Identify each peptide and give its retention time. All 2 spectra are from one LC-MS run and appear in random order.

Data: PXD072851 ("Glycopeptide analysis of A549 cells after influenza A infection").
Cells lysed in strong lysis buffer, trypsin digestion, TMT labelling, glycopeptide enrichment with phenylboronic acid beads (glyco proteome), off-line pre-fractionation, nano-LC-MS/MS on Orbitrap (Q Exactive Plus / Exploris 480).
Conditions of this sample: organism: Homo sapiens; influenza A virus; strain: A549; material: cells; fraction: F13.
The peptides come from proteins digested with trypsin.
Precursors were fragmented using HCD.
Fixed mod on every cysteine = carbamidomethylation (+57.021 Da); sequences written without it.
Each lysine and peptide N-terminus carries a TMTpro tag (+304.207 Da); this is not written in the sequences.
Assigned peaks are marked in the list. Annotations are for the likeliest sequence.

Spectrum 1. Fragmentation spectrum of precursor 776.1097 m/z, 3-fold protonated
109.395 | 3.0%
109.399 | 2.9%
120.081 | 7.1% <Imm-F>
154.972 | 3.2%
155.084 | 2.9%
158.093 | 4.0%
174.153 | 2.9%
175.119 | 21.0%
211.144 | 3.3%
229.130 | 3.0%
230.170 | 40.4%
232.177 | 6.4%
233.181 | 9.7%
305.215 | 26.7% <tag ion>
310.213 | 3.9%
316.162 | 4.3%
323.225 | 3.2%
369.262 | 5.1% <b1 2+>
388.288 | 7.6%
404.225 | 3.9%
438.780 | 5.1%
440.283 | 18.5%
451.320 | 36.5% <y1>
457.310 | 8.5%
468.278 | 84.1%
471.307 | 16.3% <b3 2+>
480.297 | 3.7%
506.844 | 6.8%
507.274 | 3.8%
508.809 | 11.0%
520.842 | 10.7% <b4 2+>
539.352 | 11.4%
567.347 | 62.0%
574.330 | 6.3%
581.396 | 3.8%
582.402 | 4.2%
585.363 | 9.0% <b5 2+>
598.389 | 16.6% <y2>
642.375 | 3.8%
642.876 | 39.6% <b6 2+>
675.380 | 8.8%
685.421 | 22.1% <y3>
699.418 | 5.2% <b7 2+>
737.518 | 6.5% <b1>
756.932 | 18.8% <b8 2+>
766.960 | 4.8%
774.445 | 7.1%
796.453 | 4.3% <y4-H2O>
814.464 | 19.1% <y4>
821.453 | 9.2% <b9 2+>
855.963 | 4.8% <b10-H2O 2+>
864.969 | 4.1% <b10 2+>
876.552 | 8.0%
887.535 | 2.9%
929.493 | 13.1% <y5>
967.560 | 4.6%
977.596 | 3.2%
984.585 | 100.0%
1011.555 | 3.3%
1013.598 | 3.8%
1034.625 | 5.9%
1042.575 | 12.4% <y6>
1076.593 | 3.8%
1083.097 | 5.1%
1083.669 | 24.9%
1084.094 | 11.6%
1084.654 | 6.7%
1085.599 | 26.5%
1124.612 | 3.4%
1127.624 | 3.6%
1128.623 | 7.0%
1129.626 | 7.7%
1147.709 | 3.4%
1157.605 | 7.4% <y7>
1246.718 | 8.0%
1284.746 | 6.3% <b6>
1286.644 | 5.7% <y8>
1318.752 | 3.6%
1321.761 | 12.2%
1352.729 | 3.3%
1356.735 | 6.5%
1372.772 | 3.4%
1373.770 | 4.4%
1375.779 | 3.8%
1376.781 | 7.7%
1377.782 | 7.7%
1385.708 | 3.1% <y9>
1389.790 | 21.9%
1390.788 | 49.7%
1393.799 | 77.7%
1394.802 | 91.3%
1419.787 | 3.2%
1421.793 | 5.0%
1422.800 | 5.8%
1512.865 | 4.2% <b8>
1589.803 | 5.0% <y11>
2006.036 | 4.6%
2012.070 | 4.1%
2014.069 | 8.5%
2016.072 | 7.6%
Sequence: KGFVEDLDESFK
Match probability: 0.99
Elution time: 92.1 minutes

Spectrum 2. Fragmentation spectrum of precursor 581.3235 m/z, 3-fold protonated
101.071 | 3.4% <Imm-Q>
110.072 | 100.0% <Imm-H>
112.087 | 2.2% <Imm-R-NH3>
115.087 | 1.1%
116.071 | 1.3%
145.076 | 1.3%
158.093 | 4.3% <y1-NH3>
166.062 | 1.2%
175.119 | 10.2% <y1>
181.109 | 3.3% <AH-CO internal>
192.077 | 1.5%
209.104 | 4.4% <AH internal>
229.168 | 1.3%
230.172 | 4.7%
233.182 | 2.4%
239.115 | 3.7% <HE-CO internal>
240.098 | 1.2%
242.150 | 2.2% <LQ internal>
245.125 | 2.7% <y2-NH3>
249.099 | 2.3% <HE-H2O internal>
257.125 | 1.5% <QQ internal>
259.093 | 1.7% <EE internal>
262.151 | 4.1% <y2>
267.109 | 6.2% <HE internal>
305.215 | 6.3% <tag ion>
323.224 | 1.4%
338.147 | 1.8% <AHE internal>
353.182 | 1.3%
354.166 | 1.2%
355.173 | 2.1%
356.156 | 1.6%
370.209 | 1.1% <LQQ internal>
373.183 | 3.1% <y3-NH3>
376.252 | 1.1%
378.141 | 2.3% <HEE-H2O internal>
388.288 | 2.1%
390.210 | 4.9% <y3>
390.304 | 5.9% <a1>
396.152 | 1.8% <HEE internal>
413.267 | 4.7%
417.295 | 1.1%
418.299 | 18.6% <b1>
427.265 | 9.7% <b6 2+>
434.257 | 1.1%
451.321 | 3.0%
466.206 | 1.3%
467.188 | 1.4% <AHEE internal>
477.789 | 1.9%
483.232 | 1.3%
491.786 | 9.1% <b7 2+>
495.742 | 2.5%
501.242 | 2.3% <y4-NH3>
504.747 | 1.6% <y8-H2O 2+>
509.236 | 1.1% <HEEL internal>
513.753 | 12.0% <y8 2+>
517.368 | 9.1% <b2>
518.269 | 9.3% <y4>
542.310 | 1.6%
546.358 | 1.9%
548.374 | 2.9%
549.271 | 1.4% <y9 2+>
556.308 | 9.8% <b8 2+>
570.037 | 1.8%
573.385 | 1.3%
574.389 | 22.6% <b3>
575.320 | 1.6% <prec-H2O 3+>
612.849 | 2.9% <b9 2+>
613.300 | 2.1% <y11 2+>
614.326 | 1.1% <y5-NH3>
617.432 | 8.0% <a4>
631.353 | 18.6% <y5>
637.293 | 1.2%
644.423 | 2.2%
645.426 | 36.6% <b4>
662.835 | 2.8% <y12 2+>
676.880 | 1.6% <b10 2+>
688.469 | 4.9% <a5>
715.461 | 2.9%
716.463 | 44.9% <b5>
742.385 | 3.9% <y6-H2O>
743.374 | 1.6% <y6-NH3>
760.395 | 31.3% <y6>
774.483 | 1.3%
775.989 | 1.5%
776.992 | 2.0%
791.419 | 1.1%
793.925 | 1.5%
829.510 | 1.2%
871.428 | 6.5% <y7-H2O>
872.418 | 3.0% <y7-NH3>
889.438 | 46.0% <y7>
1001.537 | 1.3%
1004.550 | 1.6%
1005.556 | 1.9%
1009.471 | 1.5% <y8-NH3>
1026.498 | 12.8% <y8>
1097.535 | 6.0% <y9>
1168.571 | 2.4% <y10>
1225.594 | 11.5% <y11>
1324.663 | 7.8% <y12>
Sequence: LVGAAHEELQQSR
Match probability: 0.99
Elution time: 41.4 minutes